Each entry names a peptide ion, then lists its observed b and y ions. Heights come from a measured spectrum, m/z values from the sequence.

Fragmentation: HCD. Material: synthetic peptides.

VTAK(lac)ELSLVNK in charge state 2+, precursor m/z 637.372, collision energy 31
201.123 / 1.00 <b2>,
147.113 / 0.18 <y1>,
802.467 / 0.18 <y7>,
1073.620 / 0.17 <y9>,
261.156 / 0.14 <y2>,
673.424 / 0.14 <y6>,
272.160 / 0.13 <b3>,
537.314 / 0.11 <y9++>,
1002.583 / 0.11 <y8>,
360.224 / 0.08 <y3>,
501.795 / 0.07 <y8++>,
560.340 / 0.05 <y5>,
587.838 / 0.05 <y10++>,
601.319 / 0.05 <b5>,
714.403 / 0.03 <b6>,
472.277 / 0.02 <b4>,
1174.668 / 0.01 <y10>

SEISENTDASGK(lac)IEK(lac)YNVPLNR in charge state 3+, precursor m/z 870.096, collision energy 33
499.299 / 1.00 <y4>,
875.473 / 0.35 <y7>,
712.410 / 0.24 <y6>,
217.082 / 0.20 <b2>,
1204.632 / 0.19 <y9>,
1075.589 / 0.16 <y8>,
598.367 / 0.13 <y5>,
330.166 / 0.11 <b3>,
175.119 / 0.10 <y1>,
1317.716 / 0.10 <y10>,
289.162 / 0.04 <y2>,
1291.565 / 0.04 <b12>,
761.331 / 0.03 <b7>,
402.246 / 0.03 <y3>,
250.153 / 0.03 <y4++>,
876.358 / 0.03 <b8>,
1091.449 / 0.03 <b11>,
417.198 / 0.02 <b4>,
1404.649 / 0.02 <b13>,
660.284 / 0.02 <b6>,
947.395 / 0.02 <b9>,
1574.854 / 0.02 <y12>,
1005.961 / 0.02 <b17++>,
538.298 / 0.01 <y8++>,
1034.427 / 0.01 <b10>,
1096.545 / 0.01 <y18++>,
1661.886 / 0.01 <y13>

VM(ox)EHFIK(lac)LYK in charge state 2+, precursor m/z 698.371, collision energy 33
310.176 / 1.00 <y2>,
883.529 / 0.95 <y6>,
973.481 / 0.70 <b7>,
147.113 / 0.69 <y1>,
510.797 / 0.67 <y7++>,
1020.588 / 0.59 <y7>,
1149.630 / 0.54 <y8>,
736.460 / 0.51 <y5>,
623.376 / 0.49 <y4>,
773.365 / 0.47 <b6>,
648.836 / 0.46 <y9++>,
1086.565 / 0.46 <b8>,
660.281 / 0.39 <b5>,
423.260 / 0.38 <y3>,
247.111 / 0.28 <b2>,
487.244 / 0.25 <b7++>,
513.213 / 0.25 <b4>,
575.319 / 0.18 <y8++>,
376.154 / 0.14 <b3>,
1249.629 / 0.08 <b9>,
1296.666 / 0.03 <y9>,
543.786 / 0.01 <b8++>

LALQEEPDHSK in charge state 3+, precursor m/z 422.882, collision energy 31
147.113 / 1.00 <y1>,
583.283 / 0.85 <y5>,
185.128 / 0.78 <b2>,
841.369 / 0.41 <y7>,
371.204 / 0.37 <y3>,
234.145 / 0.36 <y2>,
292.145 / 0.27 <y5++>,
485.217 / 0.20 <y8++>,
541.759 / 0.16 <y9++>,
712.326 / 0.15 <y6>,
969.427 / 0.11 <y8>,
577.278 / 0.11 <y10++>,
486.231 / 0.09 <y4>,
298.213 / 0.09 <b3>,
555.314 / 0.06 <b5>,
426.271 / 0.03 <b4>,
421.188 / 0.03 <y7++>,
684.356 / 0.01 <b6>,
560.767 / 0.01 <b10++>,
517.251 / 0.01 <b9++>

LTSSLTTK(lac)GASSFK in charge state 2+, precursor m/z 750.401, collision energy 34
998.515 / 1.00 <y9>,
596.304 / 0.56 <y6>,
1285.663 / 0.53 <y12>,
897.468 / 0.50 <y8>,
215.139 / 0.38 <b2>,
796.420 / 0.36 <y7>,
1111.599 / 0.27 <y10>,
1198.631 / 0.26 <y11>,
468.245 / 0.19 <y4>,
381.213 / 0.16 <y3>,
147.113 / 0.15 <y1>,
539.282 / 0.11 <y5>,
294.181 / 0.11 <y2>,
389.203 / 0.10 <b4>,
302.171 / 0.08 <b3>,
1386.711 / 0.06 <y13>,
449.237 / 0.05 <y8++>,
904.499 / 0.05 <b8>,
1206.621 / 0.04 <b12>

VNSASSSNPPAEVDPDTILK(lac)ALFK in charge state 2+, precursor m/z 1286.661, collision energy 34
1217.714 / 1.00 <y10>,
913.501 / 0.72 <y16++>,
1825.995 / 0.63 <y16>,
294.181 / 0.45 <y2>,
1332.741 / 0.44 <y11>,
1728.942 / 0.35 <y15>,
478.302 / 0.35 <y4>,
791.503 / 0.25 <y6>,
407.265 / 0.23 <y3>,
1431.809 / 0.21 <y12>,
301.151 / 0.19 <b3>,
214.119 / 0.16 <b2>,
147.113 / 0.14 <y1>

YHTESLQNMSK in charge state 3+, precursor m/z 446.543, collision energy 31
618.252 / 1.00 <b5>,
479.228 / 0.98 <y4>,
301.130 / 0.91 <b2>,
607.287 / 0.90 <y5>,
234.145 / 0.75 <y2>,
147.113 / 0.34 <y1>,
365.185 / 0.32 <y3>,
402.177 / 0.23 <b3>,
731.336 / 0.20 <b6>,
531.220 / 0.19 <b4>,
304.147 / 0.08 <y5++>,
720.371 / 0.07 <y6>,
309.630 / 0.07 <b5++>,
240.118 / 0.06 <y4++>,
430.201 / 0.04 <b7++>,
266.114 / 0.04 <b4++>,
360.689 / 0.03 <y6++>,
807.403 / 0.02 <y7>,
859.394 / 0.02 <b7>,
973.437 / 0.02 <b8>,
183.096 / 0.01 <y3++>,
596.259 / 0.01 <b10++>,
201.592 / 0.01 <b3++>

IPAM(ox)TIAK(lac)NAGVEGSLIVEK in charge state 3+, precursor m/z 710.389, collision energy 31
550.294 / 1.00 <b10++>,
874.488 / 0.91 <y8>,
714.385 / 0.88 <b7>,
147.113 / 0.88 <y1>,
1030.578 / 0.68 <y10>,
745.445 / 0.57 <y7>,
643.348 / 0.42 <b6>,
457.754 / 0.39 <b8++>,
578.805 / 0.32 <b11++>,
1156.603 / 0.24 <b11>,
276.155 / 0.22 <y2>,
973.556 / 0.21 <y9>,
488.308 / 0.21 <y4>,
914.502 / 0.19 <b8>,
375.224 / 0.18 <y3>,
211.144 / 0.17 <b2>,
628.339 / 0.17 <b12++>,
877.971 / 0.15 <b17++>,
601.392 / 0.13 <y5>,
1215.658 / 0.10 <y12>,
800.451 / 0.08 <y15++>,
373.226 / 0.07 <y7++>,
514.776 / 0.07 <b9++>,
1101.615 / 0.06 <y11>,
688.424 / 0.05 <y6>,
721.371 / 0.04 <b14++>,
301.200 / 0.04 <y5++>,
530.264 / 0.03 <b5>,
282.181 / 0.03 <b3>,
1008.538 / 0.02 <y19++>

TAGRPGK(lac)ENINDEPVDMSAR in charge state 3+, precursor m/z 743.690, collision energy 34
775.377 / 1.00 <y7>,
776.374 / 0.40 <b14++>,
983.490 / 0.35 <b9>,
464.229 / 0.34 <y4>,
579.255 / 0.33 <y5>,
1133.489 / 0.29 <y10>,
1019.446 / 0.23 <y9>,
904.419 / 0.22 <y8>,
386.215 / 0.20 <b4>,
678.324 / 0.16 <y6>,
869.448 / 0.16 <b8>,
388.192 / 0.16 <y7++>,
492.249 / 0.16 <b9++>,
173.092 / 0.12 <b2>,
175.119 / 0.12 <y1>,
548.791 / 0.11 <b10++>,
740.405 / 0.10 <b7>,
1096.575 / 0.10 <b10>,
1454.687 / 0.09 <b13>,
1325.644 / 0.08 <b12>,
333.188 / 0.07 <y3>,
1028.990 / 0.06 <y18++>,
1246.573 / 0.04 <y11>,
370.706 / 0.03 <b7++>,
230.114 / 0.03 <b3>,
435.227 / 0.03 <b8++>,
540.289 / 0.03 <b6>,
663.326 / 0.03 <b12++>,
1210.617 / 0.02 <b11>,
246.156 / 0.02 <y2>

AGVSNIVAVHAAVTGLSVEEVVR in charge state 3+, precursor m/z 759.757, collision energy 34
948.526 / 1.00 <b10>,
1088.595 / 0.41 <y10>,
817.441 / 0.33 <y7>,
987.547 / 0.29 <y9>,
175.119 / 0.26 <y1>,
1329.737 / 0.26 <y13>,
1258.700 / 0.22 <y12>,
1090.600 / 0.21 <b12>,
315.166 / 0.18 <b4>,
730.409 / 0.16 <y6>,
1025.568 / 0.15 <y20++>,
1019.563 / 0.14 <b11>,
733.902 / 0.13 <y14++>,
1187.663 / 0.13 <y11>,
228.134 / 0.12 <b3>,
1466.796 / 0.11 <y14>,
631.341 / 0.08 <y5>,
930.525 / 0.08 <y8>,
502.298 / 0.08 <y4>,
129.066 / 0.07 <b2>,
409.224 / 0.06 <y7++>,
1189.669 / 0.06 <b13>,
429.209 / 0.05 <b5>,
316.174 / 0.05 <y5++>,
373.256 / 0.05 <y3>,
818.954 / 0.05 <y16++>,
542.293 / 0.05 <b6>,
868.489 / 0.04 <y17++>,
274.187 / 0.04 <y2>,
474.767 / 0.04 <b10++>

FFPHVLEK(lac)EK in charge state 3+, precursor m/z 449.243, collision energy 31
526.293 / 1.00 <y8++>,
477.766 / 1.00 <y7++>,
817.467 / 0.75 <y6>,
718.398 / 0.69 <y5>,
147.113 / 0.51 <y1>,
276.155 / 0.32 <y2>,
476.271 / 0.31 <y3>,
605.314 / 0.30 <y4>,
954.525 / 0.18 <y7>,
295.144 / 0.15 <b2>,
314.666 / 0.09 <b5++>,
392.197 / 0.08 <b3>,
599.827 / 0.07 <y9++>,
628.324 / 0.03 <b5>,
529.256 / 0.02 <b4>

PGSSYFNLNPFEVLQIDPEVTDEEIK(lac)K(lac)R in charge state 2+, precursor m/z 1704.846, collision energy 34
1487.759 / 1.00 <y11>,
946.520 / 0.34 <y6>,
980.447 / 0.29 <b9>,
866.404 / 0.27 <b8>,
753.320 / 0.22 <b7>,
1602.786 / 0.15 <y12>,
175.119 / 0.15 <y1>,
575.351 / 0.12 <y3>